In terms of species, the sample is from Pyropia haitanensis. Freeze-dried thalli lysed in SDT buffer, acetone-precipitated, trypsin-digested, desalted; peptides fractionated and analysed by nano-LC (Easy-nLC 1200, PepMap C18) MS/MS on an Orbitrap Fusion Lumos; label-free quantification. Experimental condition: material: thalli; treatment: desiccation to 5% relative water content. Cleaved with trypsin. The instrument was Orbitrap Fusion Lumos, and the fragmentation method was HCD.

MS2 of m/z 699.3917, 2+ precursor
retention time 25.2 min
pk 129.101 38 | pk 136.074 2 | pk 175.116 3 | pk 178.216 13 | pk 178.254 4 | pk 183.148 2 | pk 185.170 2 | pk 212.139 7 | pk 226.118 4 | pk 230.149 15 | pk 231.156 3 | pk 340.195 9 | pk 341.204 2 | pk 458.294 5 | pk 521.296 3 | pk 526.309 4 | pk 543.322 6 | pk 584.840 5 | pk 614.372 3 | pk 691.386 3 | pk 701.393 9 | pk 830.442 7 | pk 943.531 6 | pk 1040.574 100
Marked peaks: 175.12 (y1), 212.14 (int(TK-H2O)), 226.12 (int(APG)), 230.15 (int(TK)), 340.20 (b4-H2O), 526.31 (y5-NH3), 543.32 (y5), 584.84 (y11++), 614.37 (y6), 701.39 (y7), 830.44 (y8), 943.53 (y9), 1040.57 (y10)
Call: GATKPLESAPGTIR 0.99
Modifications: none | Mass error: +1.0 ppm | Matched intensity: 70% | Bond coverage: 8 of 13 | Order not fixed by the main ion series: G1-T3, P10-I13